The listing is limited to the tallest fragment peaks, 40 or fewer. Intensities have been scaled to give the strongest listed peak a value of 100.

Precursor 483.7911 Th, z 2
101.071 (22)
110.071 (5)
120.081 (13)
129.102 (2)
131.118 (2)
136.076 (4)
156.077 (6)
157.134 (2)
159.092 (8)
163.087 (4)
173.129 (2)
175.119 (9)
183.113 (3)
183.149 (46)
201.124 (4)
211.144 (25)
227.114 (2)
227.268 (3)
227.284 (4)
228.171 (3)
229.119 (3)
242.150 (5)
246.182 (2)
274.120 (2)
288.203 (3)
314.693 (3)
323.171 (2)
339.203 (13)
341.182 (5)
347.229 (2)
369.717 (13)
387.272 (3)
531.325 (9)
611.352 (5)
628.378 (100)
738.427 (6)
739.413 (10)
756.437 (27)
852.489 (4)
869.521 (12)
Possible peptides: {"PLQPAATLR": "likely"}
Neutral mass: 965.568 Da
Fragment assignments:
Imm-Q	101.07
y1	175.12
a2	183.15
b2	211.14
internal LQ	242.15
y2	288.20
y6++	314.69
b3	339.20
internal PAAT	341.18
y7-H2O++	369.72
y5	531.33
y6-NH3	611.35
y6	628.38
y7-H2O	738.43
y7-NH3	739.41
y7	756.44
y8-NH3	852.49
y8	869.52

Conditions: The sample was digested using trypsin. Dissociation method: HCD.